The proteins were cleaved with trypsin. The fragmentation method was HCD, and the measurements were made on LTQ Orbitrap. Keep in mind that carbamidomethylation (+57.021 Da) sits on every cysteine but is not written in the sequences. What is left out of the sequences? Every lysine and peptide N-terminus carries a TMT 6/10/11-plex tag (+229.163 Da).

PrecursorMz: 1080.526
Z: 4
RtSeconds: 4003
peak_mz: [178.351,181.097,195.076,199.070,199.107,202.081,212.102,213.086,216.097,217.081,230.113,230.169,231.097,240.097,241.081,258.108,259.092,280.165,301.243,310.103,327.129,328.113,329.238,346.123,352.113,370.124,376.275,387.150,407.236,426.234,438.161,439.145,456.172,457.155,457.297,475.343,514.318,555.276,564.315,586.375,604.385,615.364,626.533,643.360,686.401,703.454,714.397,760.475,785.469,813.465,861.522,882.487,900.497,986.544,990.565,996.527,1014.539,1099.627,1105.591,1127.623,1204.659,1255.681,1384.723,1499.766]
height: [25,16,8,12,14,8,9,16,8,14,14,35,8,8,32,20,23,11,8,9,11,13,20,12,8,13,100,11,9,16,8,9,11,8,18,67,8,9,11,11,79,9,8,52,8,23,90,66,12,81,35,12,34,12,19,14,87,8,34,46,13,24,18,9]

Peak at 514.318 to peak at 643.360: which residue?
It works out to 129.042, which fits glutamate (E) (residue mass 129.043).

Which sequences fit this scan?
VQGEAVSNIQENTQTPTVQEESEEEEVDETGVEVK
Confidence: confident
Runners-up: -

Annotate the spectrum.
  376.275 y1
  475.343 y2
  604.385 y3
  703.454 y4
  760.475 y5
  861.522 y6
  990.565 y7
  1105.591 y8
  1204.659 y9
  329.238 b1
  457.297 b2
  514.318 b3
  643.360 b4
  714.397 b5
  813.465 b6
  900.497 b7
  1014.539 b8
  1127.623 b9
  1255.681 b10
  1384.723 b11
  586.375 y3-H2O
  882.487 b7-H2O
  996.527 b8-H2O
  301.243 a1
  615.364 a4
  686.401 a5
  785.469 a6
  986.544 a8
  1099.627 a9
  181.097 int. TP-H2O
  199.070 int. ES-H2O
  199.107 int. TP
  202.081 int. SN
  212.102 int. TQ-H2O
  213.086 int. ET-H2O
  216.097 int. NT
  217.081 int. ES
  230.113 int. TQ
  231.097 int. ET
  240.097 int. QE-H2O
  241.081 int. EE-H2O
  258.108 int. QE
  259.092 int. EE
  328.113 int. EES-H2O
  346.123 int. EES
  387.150 int. QEE
  426.234 int. PTVQ
  555.276 int. PTVQE
  230.169 tag ion

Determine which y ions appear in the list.
y1, y2, y3, y4, y5, y6, y7, y8 and y9.